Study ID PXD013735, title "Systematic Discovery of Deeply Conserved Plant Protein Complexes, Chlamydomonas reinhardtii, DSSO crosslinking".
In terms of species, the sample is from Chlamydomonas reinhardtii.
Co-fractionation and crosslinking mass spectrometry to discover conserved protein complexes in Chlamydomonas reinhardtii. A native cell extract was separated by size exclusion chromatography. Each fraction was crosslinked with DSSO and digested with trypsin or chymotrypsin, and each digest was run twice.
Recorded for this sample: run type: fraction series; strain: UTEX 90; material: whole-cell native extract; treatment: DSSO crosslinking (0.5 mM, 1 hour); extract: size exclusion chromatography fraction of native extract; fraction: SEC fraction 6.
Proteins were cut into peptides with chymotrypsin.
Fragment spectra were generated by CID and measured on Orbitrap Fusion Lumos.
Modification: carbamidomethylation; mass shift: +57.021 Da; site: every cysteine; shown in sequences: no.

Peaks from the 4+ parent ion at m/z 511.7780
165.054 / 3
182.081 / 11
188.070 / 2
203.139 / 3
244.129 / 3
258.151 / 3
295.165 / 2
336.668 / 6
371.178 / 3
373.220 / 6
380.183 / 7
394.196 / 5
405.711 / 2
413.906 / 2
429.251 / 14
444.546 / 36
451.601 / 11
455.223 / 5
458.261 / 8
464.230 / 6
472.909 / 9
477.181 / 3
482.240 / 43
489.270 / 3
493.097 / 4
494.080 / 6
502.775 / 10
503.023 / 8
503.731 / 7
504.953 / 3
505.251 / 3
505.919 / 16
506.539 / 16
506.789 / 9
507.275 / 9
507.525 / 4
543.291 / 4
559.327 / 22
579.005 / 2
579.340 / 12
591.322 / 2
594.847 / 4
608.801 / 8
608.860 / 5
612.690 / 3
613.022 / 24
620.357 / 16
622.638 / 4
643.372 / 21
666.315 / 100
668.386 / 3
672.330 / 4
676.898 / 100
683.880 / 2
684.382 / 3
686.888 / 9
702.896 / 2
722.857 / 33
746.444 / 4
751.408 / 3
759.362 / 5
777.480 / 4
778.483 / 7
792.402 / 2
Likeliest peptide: DSRAIESPAPGIVARRSVY
Probability: 0.90
Modifications: none
Explained intensity: 21%
Protein's organism: Chlamydomonas reinhardtii
Observed mass: 2043.083 Da
Cleavage: one end was not made by the enzyme
Order not shown by the fragments: D1-I5, P10-V18
Assignments: 182.081 y1, 336.668 b6++, 371.178 b7-H2O++, 373.220 y10+++, 380.183 b7++, 429.251 y12+++, 455.223 b9-H2O++, 458.261 y13+++, 464.230 b9++, 507.275 precursor-H2O++++, 507.525 precursor-NH3++++, 543.291 b5, 559.327 y10++, 594.847 y11++, 643.372 y12++, 672.330 b6, 686.888 y13++, 759.362 b7